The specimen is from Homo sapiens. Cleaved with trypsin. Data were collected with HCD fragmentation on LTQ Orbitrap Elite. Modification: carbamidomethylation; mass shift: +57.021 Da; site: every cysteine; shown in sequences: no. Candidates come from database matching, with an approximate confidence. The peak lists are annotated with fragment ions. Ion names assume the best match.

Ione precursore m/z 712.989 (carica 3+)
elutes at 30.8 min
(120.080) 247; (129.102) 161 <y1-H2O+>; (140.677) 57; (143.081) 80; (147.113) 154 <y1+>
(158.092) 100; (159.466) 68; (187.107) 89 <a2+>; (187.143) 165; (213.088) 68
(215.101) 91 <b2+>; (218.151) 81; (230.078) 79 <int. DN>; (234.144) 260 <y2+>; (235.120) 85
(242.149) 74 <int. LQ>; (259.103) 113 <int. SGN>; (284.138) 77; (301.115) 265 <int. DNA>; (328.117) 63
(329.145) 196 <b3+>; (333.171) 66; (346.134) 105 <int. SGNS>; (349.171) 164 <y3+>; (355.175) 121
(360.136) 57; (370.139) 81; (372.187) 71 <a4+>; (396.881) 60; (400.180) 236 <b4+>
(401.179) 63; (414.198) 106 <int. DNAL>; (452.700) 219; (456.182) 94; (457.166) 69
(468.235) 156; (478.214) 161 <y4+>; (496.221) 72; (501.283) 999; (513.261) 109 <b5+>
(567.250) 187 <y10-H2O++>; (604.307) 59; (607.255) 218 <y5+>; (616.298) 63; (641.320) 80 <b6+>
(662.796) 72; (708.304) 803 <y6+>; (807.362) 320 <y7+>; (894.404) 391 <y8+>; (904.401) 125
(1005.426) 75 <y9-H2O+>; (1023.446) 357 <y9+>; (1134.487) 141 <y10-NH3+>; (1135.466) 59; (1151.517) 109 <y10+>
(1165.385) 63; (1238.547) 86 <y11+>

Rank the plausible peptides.
VDNALQSGNSQESVTEQ[Deamidated]DSK
Est. probability: 0.99